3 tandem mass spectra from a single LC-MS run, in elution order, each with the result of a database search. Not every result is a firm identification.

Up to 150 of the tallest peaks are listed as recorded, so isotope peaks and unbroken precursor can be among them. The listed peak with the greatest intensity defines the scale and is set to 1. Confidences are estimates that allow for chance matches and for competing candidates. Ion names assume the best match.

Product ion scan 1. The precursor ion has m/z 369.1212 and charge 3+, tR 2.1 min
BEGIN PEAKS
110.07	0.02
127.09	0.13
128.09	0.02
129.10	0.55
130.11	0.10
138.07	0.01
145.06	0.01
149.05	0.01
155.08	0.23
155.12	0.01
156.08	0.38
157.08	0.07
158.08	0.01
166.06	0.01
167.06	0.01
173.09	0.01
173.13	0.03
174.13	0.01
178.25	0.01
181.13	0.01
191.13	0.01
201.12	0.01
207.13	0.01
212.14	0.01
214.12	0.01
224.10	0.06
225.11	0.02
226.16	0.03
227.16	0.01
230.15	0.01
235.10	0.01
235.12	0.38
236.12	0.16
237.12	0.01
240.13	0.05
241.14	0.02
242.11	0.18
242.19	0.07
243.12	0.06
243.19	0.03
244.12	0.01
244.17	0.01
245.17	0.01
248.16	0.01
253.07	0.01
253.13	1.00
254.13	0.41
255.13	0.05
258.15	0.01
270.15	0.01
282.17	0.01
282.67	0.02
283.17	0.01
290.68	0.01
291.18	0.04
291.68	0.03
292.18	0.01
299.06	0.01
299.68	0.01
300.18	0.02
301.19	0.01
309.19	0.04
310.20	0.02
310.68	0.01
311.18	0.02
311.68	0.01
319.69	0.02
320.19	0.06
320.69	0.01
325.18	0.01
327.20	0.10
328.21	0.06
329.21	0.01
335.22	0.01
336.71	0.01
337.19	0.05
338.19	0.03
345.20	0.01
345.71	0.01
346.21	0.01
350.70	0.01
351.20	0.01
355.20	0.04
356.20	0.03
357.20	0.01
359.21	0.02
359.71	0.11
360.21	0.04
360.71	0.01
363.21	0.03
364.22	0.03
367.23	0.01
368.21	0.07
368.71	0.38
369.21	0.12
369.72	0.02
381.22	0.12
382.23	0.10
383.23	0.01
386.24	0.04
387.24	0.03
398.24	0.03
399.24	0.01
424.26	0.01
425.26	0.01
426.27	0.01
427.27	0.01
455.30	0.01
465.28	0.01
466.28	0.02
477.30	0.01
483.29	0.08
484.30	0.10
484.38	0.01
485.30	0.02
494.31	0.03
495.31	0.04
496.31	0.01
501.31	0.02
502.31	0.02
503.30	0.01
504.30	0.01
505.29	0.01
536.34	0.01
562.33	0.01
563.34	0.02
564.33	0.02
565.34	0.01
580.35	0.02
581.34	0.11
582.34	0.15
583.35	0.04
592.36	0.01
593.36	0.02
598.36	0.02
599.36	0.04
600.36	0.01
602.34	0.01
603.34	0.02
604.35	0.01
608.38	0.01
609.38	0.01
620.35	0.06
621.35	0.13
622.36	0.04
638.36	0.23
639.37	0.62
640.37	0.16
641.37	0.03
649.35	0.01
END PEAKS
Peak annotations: nothing assigned
Candidates, best first: no reliable match
Neutral mass: 1104.342 Da

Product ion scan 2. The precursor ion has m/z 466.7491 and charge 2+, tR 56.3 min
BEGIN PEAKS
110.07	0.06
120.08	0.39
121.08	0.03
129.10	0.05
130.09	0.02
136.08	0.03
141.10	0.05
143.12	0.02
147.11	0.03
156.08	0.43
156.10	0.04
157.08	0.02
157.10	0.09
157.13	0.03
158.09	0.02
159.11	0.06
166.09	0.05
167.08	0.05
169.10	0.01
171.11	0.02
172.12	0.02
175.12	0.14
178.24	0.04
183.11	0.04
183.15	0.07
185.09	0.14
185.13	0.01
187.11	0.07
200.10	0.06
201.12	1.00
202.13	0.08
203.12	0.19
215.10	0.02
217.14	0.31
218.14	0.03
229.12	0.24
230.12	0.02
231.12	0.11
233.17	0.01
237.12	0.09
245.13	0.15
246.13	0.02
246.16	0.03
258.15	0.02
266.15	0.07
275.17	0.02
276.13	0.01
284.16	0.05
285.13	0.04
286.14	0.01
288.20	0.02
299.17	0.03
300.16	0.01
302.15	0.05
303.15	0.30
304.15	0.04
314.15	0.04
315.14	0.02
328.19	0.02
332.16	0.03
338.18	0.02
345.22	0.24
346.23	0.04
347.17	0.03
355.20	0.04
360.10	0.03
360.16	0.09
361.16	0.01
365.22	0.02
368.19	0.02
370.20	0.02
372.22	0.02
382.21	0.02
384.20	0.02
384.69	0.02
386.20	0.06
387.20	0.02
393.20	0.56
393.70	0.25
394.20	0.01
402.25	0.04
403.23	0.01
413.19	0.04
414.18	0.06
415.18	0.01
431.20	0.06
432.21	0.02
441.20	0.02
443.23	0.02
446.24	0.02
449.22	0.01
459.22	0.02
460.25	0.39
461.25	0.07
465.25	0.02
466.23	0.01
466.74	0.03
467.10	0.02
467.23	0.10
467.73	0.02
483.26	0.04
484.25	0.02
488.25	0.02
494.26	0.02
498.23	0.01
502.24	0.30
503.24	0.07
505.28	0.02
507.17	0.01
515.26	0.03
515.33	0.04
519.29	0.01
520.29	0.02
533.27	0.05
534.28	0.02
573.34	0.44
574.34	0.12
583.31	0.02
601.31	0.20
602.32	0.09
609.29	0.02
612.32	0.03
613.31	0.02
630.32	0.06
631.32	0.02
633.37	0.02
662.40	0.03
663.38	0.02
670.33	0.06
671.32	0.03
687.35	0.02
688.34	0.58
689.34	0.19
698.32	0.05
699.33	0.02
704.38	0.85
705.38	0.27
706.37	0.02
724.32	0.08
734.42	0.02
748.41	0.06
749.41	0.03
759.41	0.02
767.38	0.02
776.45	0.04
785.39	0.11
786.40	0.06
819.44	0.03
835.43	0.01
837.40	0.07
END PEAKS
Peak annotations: y1 +R at 175.12; y2 +A at 246.16; y3 +V at 345.22; y4 +D at 460.25; y5 +I at 573.34; y6 +M at 704.38; b2 +DI at 229.12; b3 +M at 360.16; y1-17 at 158.09; y4-17 at 443.23; y6-17 at 687.35; a2 at 201.12; a3 at 332.16; internal DVA at 286.14; internal MIDV at 459.22; a2 iso1 at 202.13; b2 iso1 at 230.12; y3 iso1 at 346.23; b3 iso1 at 361.16; y4 iso1 at 461.25; y5 iso1 at 574.34; y6 iso1 at 705.38
Candidates, best first:
* DIMIDVAR (0.90)
Explained intensity: 34%; Neutral mass: 931.484 Da

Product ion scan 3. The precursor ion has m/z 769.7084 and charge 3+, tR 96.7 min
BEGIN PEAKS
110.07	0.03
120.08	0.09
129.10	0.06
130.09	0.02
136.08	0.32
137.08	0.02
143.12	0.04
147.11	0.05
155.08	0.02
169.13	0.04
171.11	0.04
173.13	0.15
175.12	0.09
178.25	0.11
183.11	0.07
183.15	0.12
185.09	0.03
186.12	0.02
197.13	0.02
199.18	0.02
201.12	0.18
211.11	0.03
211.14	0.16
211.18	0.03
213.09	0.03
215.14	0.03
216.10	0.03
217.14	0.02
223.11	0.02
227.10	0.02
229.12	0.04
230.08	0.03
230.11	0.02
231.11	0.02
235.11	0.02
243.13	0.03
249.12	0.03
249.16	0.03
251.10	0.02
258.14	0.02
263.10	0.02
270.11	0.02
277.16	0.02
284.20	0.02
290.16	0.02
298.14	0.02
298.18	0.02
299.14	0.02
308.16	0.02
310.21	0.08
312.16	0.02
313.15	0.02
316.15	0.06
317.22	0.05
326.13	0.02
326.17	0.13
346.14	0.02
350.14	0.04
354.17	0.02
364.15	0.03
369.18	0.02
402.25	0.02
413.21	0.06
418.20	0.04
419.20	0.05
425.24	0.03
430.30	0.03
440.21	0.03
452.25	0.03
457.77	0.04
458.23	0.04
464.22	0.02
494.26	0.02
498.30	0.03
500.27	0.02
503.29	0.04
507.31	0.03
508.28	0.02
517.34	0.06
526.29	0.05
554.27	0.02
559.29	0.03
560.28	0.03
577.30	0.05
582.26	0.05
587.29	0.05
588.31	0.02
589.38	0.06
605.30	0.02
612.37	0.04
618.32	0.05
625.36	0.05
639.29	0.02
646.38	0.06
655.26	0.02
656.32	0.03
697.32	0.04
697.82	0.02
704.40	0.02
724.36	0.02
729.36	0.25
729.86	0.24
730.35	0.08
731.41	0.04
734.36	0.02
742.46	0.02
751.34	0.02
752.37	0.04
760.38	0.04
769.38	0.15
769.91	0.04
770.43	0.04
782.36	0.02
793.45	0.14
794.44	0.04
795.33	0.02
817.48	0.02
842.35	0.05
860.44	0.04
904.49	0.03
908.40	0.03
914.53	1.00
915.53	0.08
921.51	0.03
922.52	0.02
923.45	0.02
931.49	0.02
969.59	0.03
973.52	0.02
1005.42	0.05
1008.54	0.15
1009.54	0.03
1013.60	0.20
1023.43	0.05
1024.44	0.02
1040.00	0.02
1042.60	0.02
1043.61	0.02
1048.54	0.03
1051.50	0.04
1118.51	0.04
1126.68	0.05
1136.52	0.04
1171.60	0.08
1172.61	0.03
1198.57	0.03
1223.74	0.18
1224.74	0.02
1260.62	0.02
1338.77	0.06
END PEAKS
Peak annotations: nothing assigned
Candidates, best first: unknown
Neutral mass: 2306.103 Da
Several fragments fit a peptide of similar m/z: SIDPIVPLDISITR/2 at m/z 769.94, with y1 at 175.12; b2 at 201.12; b3 at 316.15; b5 at 526.29; y6 at 704.40; y7 at 817.48; y8 at 914.53; y9 at 1013.60; y10 at 1126.68; y11 at 1223.74

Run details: The sample under study is from Moorella thermoacetica ATCC 39073. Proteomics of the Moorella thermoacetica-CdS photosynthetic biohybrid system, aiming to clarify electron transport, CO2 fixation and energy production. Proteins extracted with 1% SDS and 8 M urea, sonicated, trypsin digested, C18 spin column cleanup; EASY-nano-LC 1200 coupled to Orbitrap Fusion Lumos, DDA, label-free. Conditions of this sample: strain: ATCC 39073. The digest was prepared with trypsin. MS2 spectra: HCD, acquired on Orbitrap Fusion Lumos.